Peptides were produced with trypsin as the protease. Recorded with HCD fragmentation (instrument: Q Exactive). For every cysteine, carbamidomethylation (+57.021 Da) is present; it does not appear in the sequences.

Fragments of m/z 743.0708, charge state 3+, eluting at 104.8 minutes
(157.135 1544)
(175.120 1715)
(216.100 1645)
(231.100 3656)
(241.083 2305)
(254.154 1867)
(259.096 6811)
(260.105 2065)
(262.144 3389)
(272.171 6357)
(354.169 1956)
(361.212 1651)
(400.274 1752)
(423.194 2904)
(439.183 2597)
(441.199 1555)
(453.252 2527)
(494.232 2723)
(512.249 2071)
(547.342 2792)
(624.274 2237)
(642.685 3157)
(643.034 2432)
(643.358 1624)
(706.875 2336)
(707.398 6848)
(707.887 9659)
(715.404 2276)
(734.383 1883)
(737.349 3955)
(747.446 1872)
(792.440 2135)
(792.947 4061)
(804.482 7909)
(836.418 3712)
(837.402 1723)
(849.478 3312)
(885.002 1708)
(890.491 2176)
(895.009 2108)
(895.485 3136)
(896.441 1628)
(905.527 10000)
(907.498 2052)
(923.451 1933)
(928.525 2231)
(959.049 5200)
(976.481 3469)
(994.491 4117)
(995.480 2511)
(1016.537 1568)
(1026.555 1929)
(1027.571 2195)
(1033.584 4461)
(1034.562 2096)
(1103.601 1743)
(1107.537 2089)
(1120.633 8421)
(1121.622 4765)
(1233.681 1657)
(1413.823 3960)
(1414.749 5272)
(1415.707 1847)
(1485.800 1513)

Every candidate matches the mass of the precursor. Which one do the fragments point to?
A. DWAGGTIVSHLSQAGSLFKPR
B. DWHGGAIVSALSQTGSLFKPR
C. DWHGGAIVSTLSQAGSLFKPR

B, i.e. DWHGGAIVSALSQTGSLFKPR. Count of matched b and y ions: 6 for A, 16 for B and 10 for C.

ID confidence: almost certain, 99%
Identified fragments: 175.12 -> y1 | 272.17 -> y2 | 400.27 -> y3 | 439.18 -> b3 | 547.34 -> y4 | 737.35 -> b7 | 747.45 -> y6 | 804.48 -> y7 | 836.42 -> b8 | 895.01 -> y18²⁺ | 905.53 -> y8 | 923.45 -> b9 | 976.48 -> b10-H2O | 994.49 -> b10 | 1016.54 -> y9-NH3 | 1033.58 -> y9 | 1103.60 -> y10-NH3 | 1107.54 -> b11 | 1120.63 -> y10 | 1233.68 -> y11